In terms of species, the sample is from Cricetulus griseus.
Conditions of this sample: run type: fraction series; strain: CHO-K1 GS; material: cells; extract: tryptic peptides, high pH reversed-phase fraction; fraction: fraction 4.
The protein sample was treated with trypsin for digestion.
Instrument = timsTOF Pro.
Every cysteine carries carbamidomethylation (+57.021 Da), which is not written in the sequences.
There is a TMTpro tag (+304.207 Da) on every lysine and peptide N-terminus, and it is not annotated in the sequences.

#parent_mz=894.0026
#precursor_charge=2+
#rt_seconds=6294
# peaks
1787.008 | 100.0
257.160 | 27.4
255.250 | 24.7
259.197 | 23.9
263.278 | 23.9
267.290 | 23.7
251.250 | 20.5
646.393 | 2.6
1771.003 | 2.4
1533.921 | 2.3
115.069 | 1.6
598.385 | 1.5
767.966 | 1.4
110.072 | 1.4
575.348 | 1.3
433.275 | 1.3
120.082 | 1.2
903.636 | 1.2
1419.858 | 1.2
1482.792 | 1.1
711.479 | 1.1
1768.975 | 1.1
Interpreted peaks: b4 (646.393); y2 (598.385); b3 (575.348); b1 (433.275); imm. F (120.082); y3 (711.479)
Ranked matches:
#1 QAAAAACQLFK, high
Modified residues: only the fixed ones
Calculated monoisotopic mass: 1786.0057 Da
Mass error: -8.4 ppm
Backbone bonds with an ion: 5 of 10
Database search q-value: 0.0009
Order not fixed by the main ion series: A5-Q8, F10-K11